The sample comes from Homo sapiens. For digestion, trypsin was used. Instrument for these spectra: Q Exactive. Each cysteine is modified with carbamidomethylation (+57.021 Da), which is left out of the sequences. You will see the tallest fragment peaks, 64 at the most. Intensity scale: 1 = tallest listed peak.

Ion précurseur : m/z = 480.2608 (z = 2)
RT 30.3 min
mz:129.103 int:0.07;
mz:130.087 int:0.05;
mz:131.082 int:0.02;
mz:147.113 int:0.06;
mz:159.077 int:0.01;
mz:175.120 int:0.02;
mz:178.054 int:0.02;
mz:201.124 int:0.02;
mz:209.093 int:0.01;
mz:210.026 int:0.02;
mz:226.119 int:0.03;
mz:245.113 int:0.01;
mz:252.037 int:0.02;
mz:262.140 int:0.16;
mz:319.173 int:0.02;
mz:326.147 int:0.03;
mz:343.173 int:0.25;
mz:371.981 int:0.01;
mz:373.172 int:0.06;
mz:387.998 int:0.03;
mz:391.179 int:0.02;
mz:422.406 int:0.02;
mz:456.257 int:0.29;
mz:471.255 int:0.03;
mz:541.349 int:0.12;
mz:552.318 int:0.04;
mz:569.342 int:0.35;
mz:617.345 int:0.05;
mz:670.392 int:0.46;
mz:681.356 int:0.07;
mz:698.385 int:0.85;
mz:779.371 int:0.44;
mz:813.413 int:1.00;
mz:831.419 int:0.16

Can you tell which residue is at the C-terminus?
That is lysine (K).

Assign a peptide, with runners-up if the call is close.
{"RADILEDK": 0.99}

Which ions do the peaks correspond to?
y1: 147.11
y2: 262.14
y3: 391.18
y5: 617.35
b3: 343.17
b4: 456.26
b5: 569.34
b6: 698.39
b7: 813.41
y1-18: 129.10
y1-17: 130.09
y2-17: 245.11
y3-18: 373.17
b3-17: 326.15
b5-17: 552.32
b6-17: 681.36
a5: 541.35
a6: 670.39
parent-18^2+: 471.26

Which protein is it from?
Heterogeneous nuclear ribonucleoprotein M (HNRNPM, P52272), residues 232 to 239.